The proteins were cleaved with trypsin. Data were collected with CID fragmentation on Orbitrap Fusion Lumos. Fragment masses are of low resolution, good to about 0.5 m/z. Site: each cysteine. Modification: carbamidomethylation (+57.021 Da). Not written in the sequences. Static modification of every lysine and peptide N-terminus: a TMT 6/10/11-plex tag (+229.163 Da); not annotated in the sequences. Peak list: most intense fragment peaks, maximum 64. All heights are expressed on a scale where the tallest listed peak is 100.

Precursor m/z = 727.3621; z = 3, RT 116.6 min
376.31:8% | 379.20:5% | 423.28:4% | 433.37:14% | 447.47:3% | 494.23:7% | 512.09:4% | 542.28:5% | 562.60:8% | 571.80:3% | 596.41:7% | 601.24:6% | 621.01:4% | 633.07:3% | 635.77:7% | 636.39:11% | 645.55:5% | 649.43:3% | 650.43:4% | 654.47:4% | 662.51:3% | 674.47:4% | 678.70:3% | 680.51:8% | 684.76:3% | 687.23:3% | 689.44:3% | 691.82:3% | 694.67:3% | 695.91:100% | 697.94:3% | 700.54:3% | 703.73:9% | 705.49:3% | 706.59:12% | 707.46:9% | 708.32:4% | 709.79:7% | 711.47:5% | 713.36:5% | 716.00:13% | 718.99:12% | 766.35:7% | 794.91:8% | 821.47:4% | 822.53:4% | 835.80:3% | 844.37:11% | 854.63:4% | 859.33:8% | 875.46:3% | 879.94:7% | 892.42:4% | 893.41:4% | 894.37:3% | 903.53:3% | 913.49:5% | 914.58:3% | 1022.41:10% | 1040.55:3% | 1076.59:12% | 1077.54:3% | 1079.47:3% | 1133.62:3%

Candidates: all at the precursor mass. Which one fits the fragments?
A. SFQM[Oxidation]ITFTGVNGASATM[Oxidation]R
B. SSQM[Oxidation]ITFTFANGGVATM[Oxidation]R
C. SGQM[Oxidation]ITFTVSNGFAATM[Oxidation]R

SSQM[Oxidation]ITFTFANGGVATM[Oxidation]R, choice B. How many b and y ions does each candidate match? 5 for A, 9 for B and 6 for C.

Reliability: secure
Peak annotations: 423.28 = y3, 494.23 = y4, 650.43 = y6, 821.47 = y8, 892.42 = y9, 1040.55 = b7, 844.37 = b14++, 376.31 = a2, 1022.41 = b7-H2O or y10-NH3